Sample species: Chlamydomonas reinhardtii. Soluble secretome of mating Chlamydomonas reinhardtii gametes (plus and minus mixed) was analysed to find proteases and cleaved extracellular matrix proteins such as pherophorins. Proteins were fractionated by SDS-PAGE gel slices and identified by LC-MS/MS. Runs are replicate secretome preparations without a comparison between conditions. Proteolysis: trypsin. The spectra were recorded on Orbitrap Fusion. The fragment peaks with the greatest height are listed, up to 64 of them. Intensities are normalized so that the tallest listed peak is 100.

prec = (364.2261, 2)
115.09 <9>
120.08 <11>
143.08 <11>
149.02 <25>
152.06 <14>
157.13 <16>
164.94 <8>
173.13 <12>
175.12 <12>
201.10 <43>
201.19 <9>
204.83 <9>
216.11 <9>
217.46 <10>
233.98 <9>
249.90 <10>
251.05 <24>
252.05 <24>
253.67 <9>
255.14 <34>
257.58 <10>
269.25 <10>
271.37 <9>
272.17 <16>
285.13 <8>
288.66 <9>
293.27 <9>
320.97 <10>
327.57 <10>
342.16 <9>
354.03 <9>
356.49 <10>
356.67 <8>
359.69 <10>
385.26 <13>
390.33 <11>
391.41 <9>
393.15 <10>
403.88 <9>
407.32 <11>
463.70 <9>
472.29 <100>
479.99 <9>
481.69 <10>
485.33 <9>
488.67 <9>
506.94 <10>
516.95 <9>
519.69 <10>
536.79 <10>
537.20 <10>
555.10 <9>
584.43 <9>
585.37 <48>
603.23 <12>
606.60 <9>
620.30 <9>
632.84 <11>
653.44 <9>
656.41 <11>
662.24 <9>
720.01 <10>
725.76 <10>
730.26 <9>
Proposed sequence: AALSLPR [very high, 99%]
Formula: C32H58N10O9; Calculated mass: 726.4388 Da; Explained intensity: 29%; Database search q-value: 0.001; Protein: Peptidase M43 pregnancy-associated plasma-A domain-containing protein (CHLRE_01g051300v5, A0A2K3E848); Protein's organism: Chlamydomonas reinhardtii; Observed mass: 726.438 Da
Peak annotations: 115.09 -> a(2), 143.08 -> b(2), 175.12 -> y(1), 255.14 -> y(2)-NH3, 272.17 -> y(2), 385.26 -> y(3), 472.29 -> y(4), 585.37 -> y(5), 656.41 -> y(6)